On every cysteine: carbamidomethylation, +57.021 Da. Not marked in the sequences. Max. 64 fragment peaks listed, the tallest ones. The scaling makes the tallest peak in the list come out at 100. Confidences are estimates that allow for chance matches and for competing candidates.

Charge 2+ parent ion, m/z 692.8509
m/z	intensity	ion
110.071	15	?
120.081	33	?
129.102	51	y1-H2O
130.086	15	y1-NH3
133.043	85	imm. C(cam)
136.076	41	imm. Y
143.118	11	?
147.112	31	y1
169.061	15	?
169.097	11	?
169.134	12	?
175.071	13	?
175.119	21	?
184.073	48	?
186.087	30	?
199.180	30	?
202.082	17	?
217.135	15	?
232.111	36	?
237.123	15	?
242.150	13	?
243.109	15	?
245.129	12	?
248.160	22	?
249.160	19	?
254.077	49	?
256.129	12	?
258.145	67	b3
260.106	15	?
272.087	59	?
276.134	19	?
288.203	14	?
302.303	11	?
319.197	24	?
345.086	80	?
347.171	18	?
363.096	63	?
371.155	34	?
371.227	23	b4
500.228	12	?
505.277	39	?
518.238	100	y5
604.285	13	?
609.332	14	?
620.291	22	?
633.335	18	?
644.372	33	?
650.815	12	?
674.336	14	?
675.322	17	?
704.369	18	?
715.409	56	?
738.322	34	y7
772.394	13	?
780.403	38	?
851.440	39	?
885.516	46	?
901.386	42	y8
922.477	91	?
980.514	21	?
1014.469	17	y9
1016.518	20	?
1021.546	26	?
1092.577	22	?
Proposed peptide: SGLLLYGYPGCGK
Confidence: 99%
Lower-ranked matches: none
Calculated mass: 1383.6857 Da | Bonds covered: 6 of 12 | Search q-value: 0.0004 | From protein: Peroxisomal ATPase PEX1 (A0A0F7SI42) | Organism: Phaffia rhodozyma | Order taken from the database: S1-L3, G7-Y8, P9-G12
Likely also present: DSCVAAFQWATK [z=2] - y2 = 248.160; y3 = 319.197; b3 = 363.096; y4 = 505.277; y5 = 633.335; y6 = 780.403; y7 = 851.440; y8 = 922.477; y9 = 1021.546

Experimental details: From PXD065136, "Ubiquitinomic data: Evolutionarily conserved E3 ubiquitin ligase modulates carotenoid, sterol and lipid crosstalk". Source organism: Phaffia rhodozyma. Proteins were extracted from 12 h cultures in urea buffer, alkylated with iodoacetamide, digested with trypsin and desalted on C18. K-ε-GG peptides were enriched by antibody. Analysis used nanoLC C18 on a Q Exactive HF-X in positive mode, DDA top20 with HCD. Conditions of this sample: strain: CBS 6938; material: cells; time: 12 h culture; extract: K-ε-GG ubiquitin remnant peptide enrichment. Digestion of the proteins employed trypsin. Tandem mass spectra were obtained on Q Exactive HF-X by means of HCD fragmentation.